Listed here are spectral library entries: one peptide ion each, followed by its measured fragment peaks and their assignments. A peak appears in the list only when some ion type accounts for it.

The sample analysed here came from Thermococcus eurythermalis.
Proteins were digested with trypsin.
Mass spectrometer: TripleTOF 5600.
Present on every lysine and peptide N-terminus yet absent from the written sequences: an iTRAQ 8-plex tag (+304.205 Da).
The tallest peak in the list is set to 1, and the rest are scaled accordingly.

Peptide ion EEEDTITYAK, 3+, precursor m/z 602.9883
136.074/0.752 <imm Y>;
187.145/0.077 <TI-CO internal>;
189.088/0.047 <DT-CO internal>;
215.138/0.051 <TI internal>;
217.080/0.051 <DT internal>;
237.123/0.385 <TY-CO internal>;
259.092/0.055 <EE internal>;
265.117/0.069 <TY internal>;
406.263/0.047 <a1+>;
434.252/0.378 <b1+>;
451.311/0.715 <y1+>;
522.348/0.905 <y2+>;
535.305/0.055 <a2+>;
563.293/0.294 <b2+>;
664.337/0.062 <a3+>;
685.431/0.180 <y3+>;
692.346/0.172 <b3+>;
786.465/0.459 <y4+>;
807.372/1.000 <b4+>;
880.417/0.131 <a5+>;
890.393/0.539 <b5-H2O+>;
899.543/0.047 <y5+>;
908.411/0.691 <b5+>;
1021.500/0.132 <b6+>;
1104.540/0.212 <b7-H2O+>;
1122.543/0.058 <b7+>
Confidence in the match: 99%

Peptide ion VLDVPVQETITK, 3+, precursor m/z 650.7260
101.070/0.025 <imm Q>;
169.132/0.173 <VP-CO internal>;
187.142/0.061 <TI-CO internal>;
197.126/0.101 <VP internal>;
213.085/0.033 <ET-H2O internal>;
215.137/0.019 <TI internal>;
228.133/0.013 <VQ internal>;
229.116/0.018 <LD internal>;
230.112/0.026 <QE-CO internal>;
231.095/0.011 <ET internal>;
240.096/0.029 <QE-H2O internal>;
258.108/0.072 <QE internal>;
305.209/0.099 <cleaved tag>;
325.186/0.169 <PVQ internal>;
341.145/0.074 <QET-H2O internal>;
359.154/0.018 <QET internal>;
376.282/0.053 <a1+>;
404.276/0.459 <b1+>;
451.313/0.247 <y1+>;
454.228/0.043 <PVQE internal>;
489.369/0.017 <a2+>;
517.360/0.141 <b2+>;
534.353/0.013 <y2-H2O+>;
552.360/0.601 <y2+>;
555.275/0.011 <PVQET internal>;
632.385/1.000 <b3+>;
665.447/0.111 <y3+>;
703.462/0.093 <a4+>;
731.455/0.854 <b4+>;
766.493/0.083 <y4+>;
828.511/0.029 <b5+>;
877.526/0.020 <y5-H2O+>;
895.535/0.049 <y5+>;
899.585/0.022 <a6+>;
927.579/0.185 <b6+>;
1005.585/0.013 <y6-H2O+>;
1006.570/0.024 <y6-NH3+>;
1023.594/0.012 <y6+>;
1055.639/0.023 <b7+>;
1184.677/0.011 <b8+>;
1267.714/0.019 <b9-H2O+>
Confidence in the match: 99%

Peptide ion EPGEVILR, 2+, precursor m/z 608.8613
158.092/0.035 <y1-NH3+>;
175.118/0.191 <y1+>;
271.177/0.028 <y2-NH3+>;
284.123/0.065 <PGE internal>;
288.204/0.026 <y2+>;
383.193/0.063 <PGEV internal>;
384.260/0.026 <y3-NH3+>;
401.294/0.023 <y3+>;
406.255/0.050 <a1+>;
434.252/0.528 <b1+>;
500.357/0.078 <y4+>;
611.385/0.020 <y5-H2O+>;
686.430/0.026 <y6+>;
717.363/0.063 <b4+>;
766.448/0.043 <y7-NH3+>;
783.475/0.915 <y7+>;
816.434/0.081 <b5+>;
911.511/0.022 <b6-H2O+>;
929.527/0.059 <b6+>;
1042.588/0.022 <b7+>;
1216.720/1.000 <precursor+>
Confidence in the match: 99%

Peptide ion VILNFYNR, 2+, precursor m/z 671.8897
136.074/0.196 <imm Y>;
175.119/0.367 <y1+>;
289.163/0.097 <y2+>;
305.211/0.294 <cleaved tag>;
375.204/0.079 <LNF internal>;
452.225/0.085 <y3+>;
517.367/0.189 <b2+>;
582.270/0.073 <y4-NH3+>;
599.290/0.133 <y4+>;
630.451/0.116 <b3+>;
696.305/0.062 <y5-NH3+>;
713.338/0.238 <y5+>;
744.494/0.225 <b4+>;
826.422/0.710 <y6+>;
922.485/0.123 <y7-NH3+>;
939.499/1.000 <y7+>
Confidence in the match: 99%

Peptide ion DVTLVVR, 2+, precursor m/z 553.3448
158.091/0.056 <y1-NH3+>;
175.118/0.214 <y1+>;
274.187/0.028 <y2+>;
305.213/0.056 <cleaved tag>;
420.236/0.200 <b1+>;
486.337/0.035 <y4+>;
491.306/0.025 <a2+>;
519.310/0.027 <b2+>;
587.394/0.076 <y5+>;
602.345/0.064 <b3-H2O+>;
620.354/0.116 <b3+>;
686.450/0.135 <y6+>;
715.423/0.031 <b4-H2O+>;
733.434/0.121 <b4+>;
832.501/0.065 <b5+>;
931.578/0.031 <b6+>;
1105.688/1.000 <precursor+>
Confidence in the match: 99%